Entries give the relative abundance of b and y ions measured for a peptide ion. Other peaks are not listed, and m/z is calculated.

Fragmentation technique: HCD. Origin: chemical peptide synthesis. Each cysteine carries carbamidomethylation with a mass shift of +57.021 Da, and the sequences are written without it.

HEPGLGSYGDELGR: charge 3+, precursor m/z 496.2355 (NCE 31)
134.058 1 b2^2
175.119 32 y1
211.095 1 b4^2
232.140 13 y2
267.109 39 b2
267.637 2 b5^2
295.151 4 y5^2
296.148 6 b6^2
339.664 1 b7^2
345.224 22 y3
405.193 9 y7^2
421.183 18 b4
449.706 1 b9^2
474.267 24 y4
534.267 15 b5
571.741 1 b11^2
589.294 30 y5
591.289 16 b6
646.315 100 y6
678.321 28 b7
809.379 12 y7
841.384 1 b8
896.411 1 y8
898.405 1 b9
953.432 4 y9
1013.432 1 b10
1142.475 1 b11

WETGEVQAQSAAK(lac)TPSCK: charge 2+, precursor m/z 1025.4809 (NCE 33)
147.113 17 y1
316.129 100 b2
417.177 25 b3
603.241 36 b5
702.309 20 b6
872.413 56 b16^2

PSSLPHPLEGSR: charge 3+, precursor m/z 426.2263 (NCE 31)
175.119 34 y1
185.092 9 b2
281.153 1 y5^2
310.164 17 b6^2
319.172 14 y3
329.680 48 y6^2
358.690 1 b7^2
385.208 13 b4
398.209 13 y7^2
446.735 51 y8^2
448.215 28 y4
479.753 1 b9^2
482.261 7 b5
503.277 9 y9^2
546.793 11 y10^2
551.780 1 b11^2
561.299 20 y5
590.309 36 y11^2
619.320 8 b6
658.352 100 y6
795.411 10 y7
892.464 24 y8

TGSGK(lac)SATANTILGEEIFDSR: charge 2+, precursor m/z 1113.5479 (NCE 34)
159.076 3 b2
175.119 14 y1
246.108 5 b3
262.151 100 y2
377.178 11 y3
503.246 12 b5
524.246 18 y4
590.278 4 b6
637.330 15 y5
661.315 5 b7
762.363 3 b8
766.373 22 y6
833.400 3 b9
895.416 10 y7
947.443 2 b10
952.437 60 y8
1048.491 5 b11
1065.521 61 y9
1178.605 23 y10
1279.653 24 y11
1393.696 36 y12
1464.733 31 y13
1565.781 37 y14
1636.818 17 y15
1723.850 28 y16

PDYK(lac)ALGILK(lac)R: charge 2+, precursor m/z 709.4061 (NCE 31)
175.119 96 y1
213.087 63 b2
375.235 14 y2
376.150 42 b3
386.258 2 y6^2
488.319 20 y3
576.266 31 b4
601.403 7 y4
603.366 2 y9^2
622.350 2 b10^2
647.304 32 b5
658.425 100 y5
760.388 37 b6
771.509 66 y6
817.409 8 b7
842.546 83 y7
1042.662 18 y8
1043.577 9 b9
1205.725 8 y9
1320.752 9 y10

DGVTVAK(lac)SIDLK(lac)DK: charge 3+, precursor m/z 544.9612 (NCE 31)
147.113 26 y1
173.056 32 b2
262.140 26 y2
272.124 42 b3
288.174 17 y4^2
373.172 16 b4
402.229 5 y6^2
462.256 36 y3
472.240 18 b5
543.277 11 b6
545.803 18 y8^2
575.340 33 y4
581.322 9 y9^2
586.314 2 b11^2
630.856 2 y10^2
681.380 1 y11^2
686.372 4 b12^2
690.367 100 y5
730.914 1 y12^2
743.393 3 b7
759.425 3 y13^2
803.451 22 y6
830.425 2 b8
890.483 84 y7
943.509 1 b9
1090.599 9 y8
1161.636 15 y9

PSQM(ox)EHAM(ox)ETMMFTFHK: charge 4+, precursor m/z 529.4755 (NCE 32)
147.113 100 y1
178.101 1 y4^3
185.092 30 b2
266.648 6 y4^2
284.172 56 y2
340.182 34 y5^2
363.647 13 b6^2
399.166 11 b7^2
405.702 3 y6^2
431.240 35 y3
460.186 5 b4
472.684 19 b8^2
509.558 3 y12^3
532.288 55 y4
537.205 27 b9^2
586.267 3 y9^2
587.729 37 b10^2
589.229 6 b5
653.249 14 b11^2
679.356 38 y5
718.769 5 b12^2
726.288 4 b6
797.325 9 b7
810.397 27 y6
901.872 2 y14^2
1174.450 2 b10

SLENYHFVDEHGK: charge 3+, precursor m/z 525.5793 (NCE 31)
147.113 10 y1
201.123 72 b2
204.134 44 y2
235.622 1 y4^2
293.135 1 y5^2
330.166 2 b3
341.193 25 y3
416.203 4 y7^2
444.209 5 b4
470.236 30 y4
484.733 41 y8^2
495.738 1 b8^2
553.251 1 b9^2
566.265 13 y9^2
585.263 23 y5
607.272 3 b5
623.286 26 y10^2
684.331 33 y6
686.302 1 b11^2
687.807 100 y11^2
714.813 1 b12^2
744.349 17 y12^2
831.400 45 y7
968.458 22 y8
990.468 1 b8
1131.522 5 y9
1245.565 1 y10

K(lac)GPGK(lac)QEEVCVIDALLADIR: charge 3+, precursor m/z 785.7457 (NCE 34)
175.119 33 y1
258.145 7 b2
288.203 100 y2
355.198 5 b3
403.230 16 y3
412.219 9 b4
435.222 11 b7^2
474.267 26 y4
499.743 20 b8^2
549.277 13 b9^2
587.351 44 y5
612.335 24 b5
700.435 40 y6
740.394 19 b6
771.472 44 y7
869.436 19 b7
886.499 78 y8
998.479 44 b8
999.583 56 y9
1097.547 41 b9
1098.652 15 y10

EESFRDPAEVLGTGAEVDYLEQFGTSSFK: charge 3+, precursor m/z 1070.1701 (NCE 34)
147.113 39 y1
294.181 28 y2
381.213 33 y3
468.245 49 y4
531.230 28 b9^2
569.293 20 y5
580.765 21 b10^2
626.314 84 y6
764.321 40 b6
773.383 61 y7
901.441 38 y8
932.411 33 b8
1030.484 77 y9
1033.471 32 b19^2
1061.453 100 b9
1143.568 42 y10
1160.522 82 b10
1273.606 60 b11
1306.631 35 y11
1330.627 26 b12
1421.658 59 y12
1431.675 17 b13
1520.727 34 y13

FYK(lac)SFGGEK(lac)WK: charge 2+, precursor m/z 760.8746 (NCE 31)
147.113 66 y1
311.139 15 b2
333.192 26 y2
505.751 1 y8^2
511.255 32 b3
533.308 10 y3
598.287 1 b4
605.809 8 y9^2
687.340 8 y10^2
719.372 32 y5
776.394 54 y6
859.398 9 b7
923.462 36 y7
1010.494 100 y8
1210.610 22 y9

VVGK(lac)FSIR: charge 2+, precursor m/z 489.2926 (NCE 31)
175.119 9 y1
199.144 21 b2
256.166 2 b3
288.203 2 y2
361.713 3 y5^2
375.235 9 y3
390.224 2 y6^2
439.758 6 y7^2
456.282 1 b4
522.303 22 y4
690.382 1 b6
722.420 4 y5
779.441 100 y6
878.509 14 y7

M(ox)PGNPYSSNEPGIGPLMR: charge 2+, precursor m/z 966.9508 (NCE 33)
175.119 22 y1
245.095 21 b2
302.117 6 b3
306.159 7 y2
416.160 33 b4
513.213 2 b5
516.296 11 y4
573.318 38 y5
676.276 2 b6
686.402 4 y6
743.423 7 y7
759.375 9 y14^2
840.476 100 y8
893.433 5 y17^2
969.519 17 y9
1083.562 16 y10
1170.594 28 y11
1257.626 52 y12
1420.689 15 y13
1517.742 92 y14
1631.785 8 y15
1688.806 6 y16